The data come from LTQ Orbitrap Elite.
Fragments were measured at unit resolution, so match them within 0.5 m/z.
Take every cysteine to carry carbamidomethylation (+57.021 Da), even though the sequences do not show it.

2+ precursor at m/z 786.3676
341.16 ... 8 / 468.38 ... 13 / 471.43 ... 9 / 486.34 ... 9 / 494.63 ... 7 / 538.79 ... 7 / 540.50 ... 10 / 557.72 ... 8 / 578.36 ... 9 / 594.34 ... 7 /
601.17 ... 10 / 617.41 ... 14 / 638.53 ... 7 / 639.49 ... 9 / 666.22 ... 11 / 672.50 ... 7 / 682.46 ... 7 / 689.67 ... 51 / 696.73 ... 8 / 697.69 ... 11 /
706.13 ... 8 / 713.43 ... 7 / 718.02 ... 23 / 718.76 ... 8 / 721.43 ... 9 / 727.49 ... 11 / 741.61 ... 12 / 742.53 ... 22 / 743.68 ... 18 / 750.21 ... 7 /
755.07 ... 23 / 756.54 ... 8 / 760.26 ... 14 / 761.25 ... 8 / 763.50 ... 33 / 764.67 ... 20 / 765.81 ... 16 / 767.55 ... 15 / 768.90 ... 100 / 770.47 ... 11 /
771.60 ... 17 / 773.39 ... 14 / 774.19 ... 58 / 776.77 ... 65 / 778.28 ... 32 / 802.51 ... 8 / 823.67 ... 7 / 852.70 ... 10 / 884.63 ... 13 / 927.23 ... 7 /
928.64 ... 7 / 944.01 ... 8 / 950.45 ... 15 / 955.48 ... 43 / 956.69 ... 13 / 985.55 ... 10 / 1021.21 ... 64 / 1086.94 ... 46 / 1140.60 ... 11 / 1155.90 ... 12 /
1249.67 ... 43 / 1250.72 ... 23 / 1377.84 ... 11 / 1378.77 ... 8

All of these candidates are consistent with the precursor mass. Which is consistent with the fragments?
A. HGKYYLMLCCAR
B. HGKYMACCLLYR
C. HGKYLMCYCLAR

Selected: B, HGKYMACCLLYR. For the b and y ions, the match counts are 6 for A, 9 for B and 7 for C.

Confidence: 99%
Peak annotations:
884.63 y6
955.48 y7 +A
1086.94 y8 +M
1249.67 y9 +Y
1377.84 y10 +K
689.67 y10++
718.02 y11++ +G
486.34 b4
617.41 b5 +M
468.38 b4-H2O
778.28 p-NH3++
1250.72 y9 isotope
1378.77 y10 isotope